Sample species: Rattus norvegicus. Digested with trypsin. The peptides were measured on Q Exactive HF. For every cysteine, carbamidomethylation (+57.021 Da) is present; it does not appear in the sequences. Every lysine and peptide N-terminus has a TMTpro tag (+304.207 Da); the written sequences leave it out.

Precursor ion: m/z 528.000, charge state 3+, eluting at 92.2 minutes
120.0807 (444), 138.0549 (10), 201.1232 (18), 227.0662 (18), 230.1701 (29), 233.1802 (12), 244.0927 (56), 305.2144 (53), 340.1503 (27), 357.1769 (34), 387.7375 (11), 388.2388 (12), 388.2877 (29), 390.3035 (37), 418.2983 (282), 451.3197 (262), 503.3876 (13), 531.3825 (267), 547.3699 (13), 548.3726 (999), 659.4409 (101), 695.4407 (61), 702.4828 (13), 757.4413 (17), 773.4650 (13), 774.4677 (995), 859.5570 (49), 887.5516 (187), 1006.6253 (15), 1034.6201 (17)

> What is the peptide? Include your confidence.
{"LLQDLFPK": "confident"}

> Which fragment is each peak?
120.0807 (F immonium), 244.0927 (QD internal), 305.2144 (cleaved tag), 357.1769 (LQD internal), 390.3035 (a1), 418.2983 (b1), 451.3197 (y1), 503.3876 (a2), 531.3825 (b2), 548.3726 (y2), 659.4409 (b3), 695.4407 (y3), 757.4413 (b4-NH3), 774.4677 (b4), 859.5570 (a5), 887.5516 (b5), 1006.6253 (a6), 1034.6201 (b6)

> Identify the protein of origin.
cGMP-dependent 3',5'-cyclic phosphodiesterase (Pde2a, Q01062), residues 861 to 868.

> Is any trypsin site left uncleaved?
No, none.

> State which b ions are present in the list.
b1, b2, b3, b4, b5 and b6.